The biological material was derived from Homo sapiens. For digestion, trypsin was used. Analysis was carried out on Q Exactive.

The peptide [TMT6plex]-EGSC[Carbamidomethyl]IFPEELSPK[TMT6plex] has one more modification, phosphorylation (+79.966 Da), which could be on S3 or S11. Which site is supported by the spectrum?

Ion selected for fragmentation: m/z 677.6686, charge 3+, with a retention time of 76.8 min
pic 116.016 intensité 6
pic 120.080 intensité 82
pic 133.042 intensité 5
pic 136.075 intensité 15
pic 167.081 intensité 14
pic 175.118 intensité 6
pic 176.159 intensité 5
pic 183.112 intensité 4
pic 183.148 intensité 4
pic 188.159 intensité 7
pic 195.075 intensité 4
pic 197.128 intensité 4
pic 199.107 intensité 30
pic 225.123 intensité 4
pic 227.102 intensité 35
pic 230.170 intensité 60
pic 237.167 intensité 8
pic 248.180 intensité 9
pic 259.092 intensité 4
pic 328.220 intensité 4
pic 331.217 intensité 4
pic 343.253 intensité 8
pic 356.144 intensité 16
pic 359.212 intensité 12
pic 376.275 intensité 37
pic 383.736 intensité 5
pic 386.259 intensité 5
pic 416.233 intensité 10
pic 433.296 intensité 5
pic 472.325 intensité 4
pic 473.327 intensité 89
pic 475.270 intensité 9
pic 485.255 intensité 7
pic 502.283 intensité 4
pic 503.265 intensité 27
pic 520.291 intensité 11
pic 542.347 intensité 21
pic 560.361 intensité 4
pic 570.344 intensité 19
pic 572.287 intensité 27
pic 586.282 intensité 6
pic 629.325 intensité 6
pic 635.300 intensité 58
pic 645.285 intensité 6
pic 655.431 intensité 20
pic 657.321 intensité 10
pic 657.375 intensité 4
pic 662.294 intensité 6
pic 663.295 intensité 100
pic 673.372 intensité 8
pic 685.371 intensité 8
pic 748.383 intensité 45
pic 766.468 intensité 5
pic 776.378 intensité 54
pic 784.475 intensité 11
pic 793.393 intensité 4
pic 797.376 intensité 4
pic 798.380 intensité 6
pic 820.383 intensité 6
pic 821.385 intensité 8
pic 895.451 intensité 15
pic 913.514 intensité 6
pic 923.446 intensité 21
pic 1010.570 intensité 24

The modification lies on S11, hence [TMT6plex]-EGSC[Carbamidomethyl]IFPEELS[Phospho]PK[TMT6plex]. The ion evidence from b3 at 503.265, b4 at 663.295 and b5 at 776.378 matches a modified S11 and not a modification on S3.

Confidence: 0.99
Peak identities: 663.295 b4, 473.327 y2, 120.080 imm(F), 230.170 intact tag, 635.300 a4, 776.378 b5, 748.383 a5, 376.275 y1, 227.102 PE internal, 199.107 PE-28 internal, 503.265 b3, 1010.570 y7-98, 542.347 y3-98, 923.446 b6, 655.431 y4-98, 356.144 PEE internal, 895.451 a6, 359.212 b1, 784.475 y5-98, 416.233 b2, 475.270 a3, 237.167 y2^2, 485.255 b3-18, 913.514 y6-98, 645.285 b4-18, 133.042 imm(C(cam)), 328.220 y4-98^2, 331.217 a1, 259.092 EE internal